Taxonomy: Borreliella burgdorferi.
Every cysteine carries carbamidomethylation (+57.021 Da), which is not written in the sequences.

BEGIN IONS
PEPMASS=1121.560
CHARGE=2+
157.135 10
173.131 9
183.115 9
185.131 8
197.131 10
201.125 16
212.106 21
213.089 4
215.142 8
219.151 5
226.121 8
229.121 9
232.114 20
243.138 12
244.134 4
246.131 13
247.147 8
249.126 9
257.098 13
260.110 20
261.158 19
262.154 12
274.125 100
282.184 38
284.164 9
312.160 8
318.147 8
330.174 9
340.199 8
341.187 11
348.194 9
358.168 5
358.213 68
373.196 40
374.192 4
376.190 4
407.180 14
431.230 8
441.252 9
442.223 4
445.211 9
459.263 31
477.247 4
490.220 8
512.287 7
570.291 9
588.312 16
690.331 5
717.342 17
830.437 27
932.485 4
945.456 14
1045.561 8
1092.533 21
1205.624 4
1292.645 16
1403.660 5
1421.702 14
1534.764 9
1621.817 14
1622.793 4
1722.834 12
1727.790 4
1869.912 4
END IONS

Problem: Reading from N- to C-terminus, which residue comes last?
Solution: That is lysine (K).

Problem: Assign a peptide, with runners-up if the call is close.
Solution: ICVFTSLESIFDLEETPNK
Probability: 99%
Lower-ranked matches: none in contention

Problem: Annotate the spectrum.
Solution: b2 (274.125); y3 (358.213); b3 (373.196); y4 (459.263); y7 (830.437); int. PN (212.106); y9 (1092.533); int. CV-28 (232.114); int. CV (260.110); y2 (261.158); y6 (717.342); int. SL (201.125); y5 (588.312); y11 (1292.645); y14 (1621.817); int. CVF (407.180); y8 (945.456); y12 (1421.702); a2 (246.131); y15 (1722.834); int. LE (243.138); y3-17 (341.187); int. FT (249.126); int. DL (229.121); int. SL-28 (173.131); int. SL-18 (183.115); y5-18 (570.291); int. SLE (330.174); y13 (1534.764); int. VFT (348.194); y4-18 (441.252); int. VF (247.147); int. LE-28 (215.142); int. SLE-18 (312.160); y3-18 (340.199); int. DLE (358.168); y12-18 (1403.660); int. VF-28 (219.151); b6-18 (690.331); int. ESIF (477.247); y16 (1869.912); y10 (1205.624); y2-17 (244.134); b8-18 (932.485); int. IFD (376.190); y4-17 (442.223)